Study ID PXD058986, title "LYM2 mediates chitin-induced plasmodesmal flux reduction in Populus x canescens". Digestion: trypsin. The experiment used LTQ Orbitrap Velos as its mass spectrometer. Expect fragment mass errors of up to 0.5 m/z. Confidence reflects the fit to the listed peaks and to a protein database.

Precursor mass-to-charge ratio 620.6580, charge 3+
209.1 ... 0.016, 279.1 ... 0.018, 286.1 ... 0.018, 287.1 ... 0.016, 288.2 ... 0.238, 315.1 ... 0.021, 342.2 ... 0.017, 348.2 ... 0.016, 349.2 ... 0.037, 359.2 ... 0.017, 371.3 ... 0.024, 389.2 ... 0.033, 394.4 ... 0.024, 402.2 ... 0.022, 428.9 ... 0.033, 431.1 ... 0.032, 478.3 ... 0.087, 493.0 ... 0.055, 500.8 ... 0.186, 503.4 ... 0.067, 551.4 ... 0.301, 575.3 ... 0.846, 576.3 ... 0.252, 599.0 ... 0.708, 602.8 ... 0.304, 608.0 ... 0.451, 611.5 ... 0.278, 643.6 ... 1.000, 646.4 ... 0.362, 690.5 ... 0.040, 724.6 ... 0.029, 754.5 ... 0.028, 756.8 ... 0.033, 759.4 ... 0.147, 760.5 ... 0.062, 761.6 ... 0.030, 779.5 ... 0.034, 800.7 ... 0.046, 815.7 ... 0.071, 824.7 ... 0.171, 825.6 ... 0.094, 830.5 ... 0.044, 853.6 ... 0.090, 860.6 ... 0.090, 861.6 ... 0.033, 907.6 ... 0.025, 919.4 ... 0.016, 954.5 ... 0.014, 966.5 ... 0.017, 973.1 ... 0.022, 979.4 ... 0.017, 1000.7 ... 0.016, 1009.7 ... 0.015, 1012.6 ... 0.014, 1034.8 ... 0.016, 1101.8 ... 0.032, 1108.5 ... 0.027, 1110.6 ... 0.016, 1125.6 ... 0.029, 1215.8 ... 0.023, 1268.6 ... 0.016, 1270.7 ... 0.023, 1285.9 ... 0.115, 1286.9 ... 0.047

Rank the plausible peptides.
LVERPQNYTLAPESSR
Reliability: 0.99
Not ruled out: none

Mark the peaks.
  288.2 y5^2
  349.2 y3
  478.3 y4
  500.8 b8^2
  503.4 y9-H2O^2
  551.4 b9^2
  575.3 y5
  576.3 y5 iso1
  599.0 b10-H2O^2
  608.0 b10^2
  643.6 b11^2
  646.4 y6
  759.4 y7
  760.5 y7 iso1
  815.7 y14-H2O^2
  824.7 y14^2
  860.6 y8
  861.6 y8 iso1
  1285.9 b11
  1286.9 b11 iso1

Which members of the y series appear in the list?
y3, y4, y5, y6, y7, y8 and y14.

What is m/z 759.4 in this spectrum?
m/z 759.4 is labelled y7, which refers to the last 7 residues (LAPESSR), charge 1+.

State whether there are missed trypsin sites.
Missed sites: 0.